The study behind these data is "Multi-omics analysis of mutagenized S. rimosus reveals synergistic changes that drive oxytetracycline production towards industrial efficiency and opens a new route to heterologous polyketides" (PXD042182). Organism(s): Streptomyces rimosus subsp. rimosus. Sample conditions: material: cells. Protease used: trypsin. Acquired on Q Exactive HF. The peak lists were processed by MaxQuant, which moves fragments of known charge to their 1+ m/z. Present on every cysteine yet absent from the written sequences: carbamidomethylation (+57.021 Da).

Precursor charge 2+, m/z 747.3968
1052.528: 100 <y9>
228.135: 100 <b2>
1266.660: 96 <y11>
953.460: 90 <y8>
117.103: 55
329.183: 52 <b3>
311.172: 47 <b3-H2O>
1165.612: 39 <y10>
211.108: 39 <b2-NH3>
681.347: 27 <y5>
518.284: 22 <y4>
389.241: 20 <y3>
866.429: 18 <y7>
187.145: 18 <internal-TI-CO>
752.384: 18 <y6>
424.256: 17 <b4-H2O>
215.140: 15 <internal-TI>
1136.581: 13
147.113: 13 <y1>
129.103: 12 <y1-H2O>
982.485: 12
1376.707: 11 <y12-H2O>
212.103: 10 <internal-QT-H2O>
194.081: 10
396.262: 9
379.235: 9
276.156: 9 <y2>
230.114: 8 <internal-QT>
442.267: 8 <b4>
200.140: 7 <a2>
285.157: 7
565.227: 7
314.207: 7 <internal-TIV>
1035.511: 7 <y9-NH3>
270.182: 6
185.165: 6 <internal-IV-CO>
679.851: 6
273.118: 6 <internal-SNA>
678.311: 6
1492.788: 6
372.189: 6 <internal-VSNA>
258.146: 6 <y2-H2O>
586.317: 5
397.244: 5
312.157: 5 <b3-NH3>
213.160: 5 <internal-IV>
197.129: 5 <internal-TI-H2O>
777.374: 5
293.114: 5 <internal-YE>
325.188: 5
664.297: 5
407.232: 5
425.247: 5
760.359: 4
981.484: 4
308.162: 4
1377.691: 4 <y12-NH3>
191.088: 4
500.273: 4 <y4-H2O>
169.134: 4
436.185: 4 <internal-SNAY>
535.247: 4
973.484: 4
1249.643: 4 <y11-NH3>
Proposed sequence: VQTIVSNAYELEK (prob. 0.99)
Mods: none; Chemical formula: C66H108N16O23; Calculated monoisotopic mass: 1492.7773 Da; Matched intensity: 81%; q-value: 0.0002; Protein match: Alanine dehydrogenase (ald2, A0ABY3Z976); Protein's organism: Streptomyces rimosus; Neutral mass: 1492.779 Da; Order not fixed by the main ion series: V1-Q2